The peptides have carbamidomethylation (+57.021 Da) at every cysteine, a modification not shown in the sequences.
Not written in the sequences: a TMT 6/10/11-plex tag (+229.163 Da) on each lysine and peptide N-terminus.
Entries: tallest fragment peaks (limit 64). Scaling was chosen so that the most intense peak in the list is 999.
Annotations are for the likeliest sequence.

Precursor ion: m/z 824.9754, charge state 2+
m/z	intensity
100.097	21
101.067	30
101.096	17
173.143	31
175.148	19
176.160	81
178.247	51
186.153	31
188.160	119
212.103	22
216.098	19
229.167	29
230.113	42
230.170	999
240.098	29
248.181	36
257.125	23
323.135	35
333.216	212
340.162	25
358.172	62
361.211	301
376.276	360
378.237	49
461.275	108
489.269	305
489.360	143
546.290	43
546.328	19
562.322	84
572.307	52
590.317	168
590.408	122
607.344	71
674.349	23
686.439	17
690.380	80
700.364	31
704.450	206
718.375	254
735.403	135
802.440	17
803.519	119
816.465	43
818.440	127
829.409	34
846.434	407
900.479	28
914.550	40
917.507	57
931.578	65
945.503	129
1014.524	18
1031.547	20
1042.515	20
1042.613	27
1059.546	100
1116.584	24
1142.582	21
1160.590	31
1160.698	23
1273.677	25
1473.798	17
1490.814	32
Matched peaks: y1 +K 376.276; y2 +L 489.360; y3 +T 590.408; y4 +N 704.450; y5 +V 803.519; y6 +Q 931.578; b1 +M 361.211; b2 +Q 489.269; b3 +T 590.317; b4 +Q 718.375; b5 +Q 846.434; b6 +V 945.503; b7 +N 1059.546; b8 +T 1160.590; b9 +L 1273.677; y4-H2O 686.439; y6-NH3 914.550; y7-NH3 1042.613; b3-H2O 572.307; b4-H2O 700.364; b5-NH3 829.409; b7-NH3 1042.515; b8-H2O 1142.582; a1 333.216; a2 461.275; a3 562.322; a4 690.380; a5 818.440; a6 917.507; a7 1031.547; precursor-NH3^2+ 816.465; internal-QT-H2O 212.103; internal-NT 216.098; internal-QT 230.113; internal-QQ 257.125; internal-QTQ-H2O 340.162; internal-QTQ 358.172; tag ion 230.170
Proposed peptide: MQTQQVNTLK, high, 99%
Modified residues: only the fixed ones | Calculated mass: 1647.9384 Da | Error: -1.3 ppm | Share of listed intensity explained: 83% | Source protein: Rho-associated protein kinase 2 (ROCK2, O75116) | Residues: 812-821 | Neutral mass: 1647.936 Da

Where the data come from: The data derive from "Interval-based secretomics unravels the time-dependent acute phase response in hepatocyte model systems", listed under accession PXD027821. Biological source: Homo sapiens. Secretomes dried, processed by SP3, digested with trypsin/LysC, TMT-labelled, pooled, high-pH reversed-phase fractionated into 8 fractions; nanoLC C18 50 cm, DDA on Q Exactive Plus or Orbitrap Fusion Lumos. Conditions of this sample: material: secretome (cell culture supernatant). Protease for the digest: trypsin.